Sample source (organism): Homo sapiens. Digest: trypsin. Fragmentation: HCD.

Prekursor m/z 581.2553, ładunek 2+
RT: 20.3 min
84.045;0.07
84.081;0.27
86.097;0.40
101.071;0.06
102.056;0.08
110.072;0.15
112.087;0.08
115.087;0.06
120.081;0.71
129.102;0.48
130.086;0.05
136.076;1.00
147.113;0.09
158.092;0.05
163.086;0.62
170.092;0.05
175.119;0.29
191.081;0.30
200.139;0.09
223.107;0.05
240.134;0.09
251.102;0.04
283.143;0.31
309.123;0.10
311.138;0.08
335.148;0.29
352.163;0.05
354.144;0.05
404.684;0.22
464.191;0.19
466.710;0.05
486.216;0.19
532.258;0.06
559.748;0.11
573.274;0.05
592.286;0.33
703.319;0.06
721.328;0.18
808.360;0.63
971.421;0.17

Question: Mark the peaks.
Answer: {"y1": 175.119, "y2": 335.148, "y3": 464.191, "y4": 592.286, "y5": 721.328, "y6": 808.360, "y6++": 404.684, "y7": 971.421, "y7++": 486.216, "b1": 191.081, "b2": 354.144, "y1-NH3": 158.092, "y5-H2O": 703.319, "y5-H2O++": 352.163, "a1": 163.086, "internal YS-CO": 223.107, "internal YS": 251.102, "immonium E-H2O": 84.045, "immonium K-NH3": 84.081, "immonium E": 102.056, "immonium R-NH3": 112.087, "immonium F": 120.081, "immonium Y": 136.076}

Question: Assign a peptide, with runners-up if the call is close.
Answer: [+43.0058]-FYSEKEC[+57.0215]R - 99%

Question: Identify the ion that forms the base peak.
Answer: That peak, m/z 136.076, is immonium Y: the immonium ion of tyrosine.

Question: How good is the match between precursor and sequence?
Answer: Calculation gives m/z 581.2533, hence an error of +3.4 ppm.

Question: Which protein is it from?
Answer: Protein AMBP (AMBP, P02760), residues 327 to 334.